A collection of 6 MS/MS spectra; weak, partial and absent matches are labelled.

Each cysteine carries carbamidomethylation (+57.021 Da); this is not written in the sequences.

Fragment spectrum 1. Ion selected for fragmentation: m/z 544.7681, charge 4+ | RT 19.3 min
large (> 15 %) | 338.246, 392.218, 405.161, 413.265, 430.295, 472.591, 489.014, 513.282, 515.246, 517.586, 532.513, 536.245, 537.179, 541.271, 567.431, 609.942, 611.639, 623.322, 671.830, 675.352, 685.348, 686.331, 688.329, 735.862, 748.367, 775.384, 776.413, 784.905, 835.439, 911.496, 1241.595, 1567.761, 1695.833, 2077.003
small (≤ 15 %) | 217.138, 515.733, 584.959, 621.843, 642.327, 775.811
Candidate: VMIHQPQTGCGGHVEDVRR
Certainty: 90%
Competing matches: none in contention
Chemical formula: C89H146N32O28S2 | Mass error: +0.3 ppm
Peak labels: 430.30 is y3, 1241.60 is y11, 671.83 is y12++, 735.86 is y13++, 1567.76 is y14, 1695.83 is y15, 611.64 is y16+++, 2077.00 is y18, 413.27 is y3-NH3, 775.38 is y14-H2O++

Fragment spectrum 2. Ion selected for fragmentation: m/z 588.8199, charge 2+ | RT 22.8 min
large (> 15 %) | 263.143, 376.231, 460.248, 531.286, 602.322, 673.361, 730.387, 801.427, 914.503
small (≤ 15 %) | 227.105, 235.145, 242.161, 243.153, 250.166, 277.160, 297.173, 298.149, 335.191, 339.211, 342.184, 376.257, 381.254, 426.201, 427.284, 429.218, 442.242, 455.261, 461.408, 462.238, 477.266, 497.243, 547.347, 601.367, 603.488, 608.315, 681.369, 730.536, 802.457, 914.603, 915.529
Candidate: VYIAGAAAPESK
Certainty: 99%
Competing matches: none in contention
Chemical formula: C53H85N13O17 | Mass error: +5.6 ppm
Peak labels: 460.25 is y4, 531.29 is y5, 602.32 is y6, 673.36 is y7, 730.39 is y8, 801.43 is y9, 914.50 is y10, 263.14 is b2, 376.23 is b3, 442.24 is y4-H2O, 235.15 is a2, 227.11 is int. PE, 277.16 is int. YI

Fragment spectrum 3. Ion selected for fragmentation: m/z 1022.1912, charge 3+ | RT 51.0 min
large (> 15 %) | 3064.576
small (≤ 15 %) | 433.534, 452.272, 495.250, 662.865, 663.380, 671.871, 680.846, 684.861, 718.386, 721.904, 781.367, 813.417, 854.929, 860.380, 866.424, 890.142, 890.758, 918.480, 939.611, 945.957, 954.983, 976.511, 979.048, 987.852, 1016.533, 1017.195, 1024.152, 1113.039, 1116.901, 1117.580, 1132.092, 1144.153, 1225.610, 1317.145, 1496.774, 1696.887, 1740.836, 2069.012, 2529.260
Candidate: TSQVTVTFHNPGVQEDPACGPLLDAVAIK
Certainty: 60%
Competing matches: none in contention
Peak labels: 939.61 is y9, 1696.89 is y16, 684.86 is b13++, 1496.77 is b14, 813.42 is b15++, 1740.84 is b16, 954.98 is b18++, 918.48 is y18-NH3++, 1016.53 is precursor-NH3+++, 3064.58 is precursor

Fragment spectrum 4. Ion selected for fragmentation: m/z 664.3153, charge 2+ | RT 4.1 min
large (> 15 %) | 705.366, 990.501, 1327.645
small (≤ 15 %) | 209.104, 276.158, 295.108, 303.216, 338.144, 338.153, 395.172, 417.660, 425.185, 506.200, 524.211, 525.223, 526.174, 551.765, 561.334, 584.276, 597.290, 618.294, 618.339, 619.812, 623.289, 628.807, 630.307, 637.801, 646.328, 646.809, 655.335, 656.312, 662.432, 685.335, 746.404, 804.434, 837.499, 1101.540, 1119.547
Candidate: AHEGEVSGEEKR
Certainty: 99%
Competing matches: none in contention
Chemical formula: C53H86N18O22 | Mass error: -0.3 ppm
Peak labels: 303.22 is y2, 618.34 is y5, 705.37 is y6, 804.43 is y7, 990.50 is y9, 1119.55 is y10, 628.81 is y11++, 209.10 is b2, 338.15 is b3, 395.17 is b4, 524.21 is b5, 623.29 is b6, 1101.54 is y10-H2O, 551.77 is y10-NH3++, 619.81 is y11-H2O++, 506.20 is b5-H2O, 1327.65 is precursor

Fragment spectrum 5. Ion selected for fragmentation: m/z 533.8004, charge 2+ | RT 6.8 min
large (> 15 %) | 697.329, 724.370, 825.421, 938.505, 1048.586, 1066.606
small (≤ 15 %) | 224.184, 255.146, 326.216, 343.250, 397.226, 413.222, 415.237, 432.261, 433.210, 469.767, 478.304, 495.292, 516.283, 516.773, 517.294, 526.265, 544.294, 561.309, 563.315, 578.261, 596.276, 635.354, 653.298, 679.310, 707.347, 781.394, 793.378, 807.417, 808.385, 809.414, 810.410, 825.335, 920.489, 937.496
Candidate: KLTYEERK
Certainty: 99%
Competing matches: none in contention
Chemical formula: C47H79N13O15 | Mass error: +4.1 ppm
Peak labels: 432.26 is y3, 561.31 is y4, 724.37 is y5, 825.42 is y6, 938.51 is y7, 920.49 is b7, 415.24 is y3-NH3, 707.35 is y5-NH3, 807.42 is y6-H2O, 808.39 is y6-NH3, 1066.61 is precursor, 578.26 is int. YEER

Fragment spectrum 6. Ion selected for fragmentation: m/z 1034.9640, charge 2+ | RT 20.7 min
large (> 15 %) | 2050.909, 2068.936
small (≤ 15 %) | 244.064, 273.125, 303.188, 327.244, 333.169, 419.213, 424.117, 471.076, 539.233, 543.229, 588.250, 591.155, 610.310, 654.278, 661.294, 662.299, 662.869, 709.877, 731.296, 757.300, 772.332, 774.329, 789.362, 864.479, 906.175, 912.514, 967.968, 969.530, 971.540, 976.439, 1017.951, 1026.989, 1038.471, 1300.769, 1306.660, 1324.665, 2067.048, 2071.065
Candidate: QGFSGQGQNQTFQQDDQR
Certainty: 60%
Competing matches: none in contention
Peak labels: 661.29 is y5, 789.36 is y6, 662.30 is b7, 588.25 is b6-NH3, 772.33 is b8-H2O

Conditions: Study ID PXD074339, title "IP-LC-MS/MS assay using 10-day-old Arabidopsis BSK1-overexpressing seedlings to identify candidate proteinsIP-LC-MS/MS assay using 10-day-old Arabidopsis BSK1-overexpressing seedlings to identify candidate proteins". The sample was taken from Arabidopsis thaliana. Recorded for this sample: material: seedlings; time: 10 days; extract: anti-GFP immunoprecipitation. Proteins were digested with trypsin. The fragmentation method was CID, and the measurements were made on timsTOF Pro.